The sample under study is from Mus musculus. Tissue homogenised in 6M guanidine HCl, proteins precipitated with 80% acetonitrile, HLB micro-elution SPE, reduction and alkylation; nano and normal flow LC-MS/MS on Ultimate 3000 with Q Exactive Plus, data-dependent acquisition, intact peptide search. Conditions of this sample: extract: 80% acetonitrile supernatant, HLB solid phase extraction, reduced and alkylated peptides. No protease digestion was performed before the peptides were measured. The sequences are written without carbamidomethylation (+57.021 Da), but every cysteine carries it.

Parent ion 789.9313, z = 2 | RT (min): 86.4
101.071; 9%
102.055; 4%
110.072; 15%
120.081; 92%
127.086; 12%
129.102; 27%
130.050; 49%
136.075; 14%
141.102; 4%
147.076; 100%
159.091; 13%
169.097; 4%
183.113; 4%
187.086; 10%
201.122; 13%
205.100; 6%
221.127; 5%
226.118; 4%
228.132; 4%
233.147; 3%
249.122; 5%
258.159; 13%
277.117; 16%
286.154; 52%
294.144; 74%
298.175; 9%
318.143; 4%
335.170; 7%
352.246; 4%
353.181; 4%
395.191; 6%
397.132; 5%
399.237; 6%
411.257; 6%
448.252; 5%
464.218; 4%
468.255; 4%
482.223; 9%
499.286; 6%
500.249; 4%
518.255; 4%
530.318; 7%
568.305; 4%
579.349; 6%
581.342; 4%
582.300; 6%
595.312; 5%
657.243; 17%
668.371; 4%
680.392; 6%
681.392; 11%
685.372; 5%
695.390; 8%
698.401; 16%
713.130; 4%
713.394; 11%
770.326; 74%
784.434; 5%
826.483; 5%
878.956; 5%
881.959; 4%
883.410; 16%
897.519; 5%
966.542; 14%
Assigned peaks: 147.076 is y1, 294.144 is y2, 395.191 is y3, 482.223 is y4, 595.312 is y5, 286.154 is b2, 399.237 is b3, 713.394 is b7, 826.483 is b8, 897.519 is b9, 130.050 is y1-17, 277.117 is y2-17, 464.218 is y4-18, 582.300 is b6-18, 695.390 is b7-18, 966.542 is b10-18, 258.159 is a2, 183.113 is int(SI-18), 201.122 is int(SI), 221.127 is int(TF-28), 228.132 is int(IGG), 249.122 is int(TF), 101.071 is imm. Q, 120.081 is imm. F, 159.091 is imm. W
Sequence: VWIGGSILASLSTFQ (99%)
Modifications: none | Molecular formula: C74H115N17O21 | Calculated monoisotopic mass: 1577.8453 Da | Explained intensity: 60% | Bond coverage: 10 of 14 | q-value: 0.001 | Observed mass: 1577.848 Da | Stretches of unproven order: V1-W2, G4-I7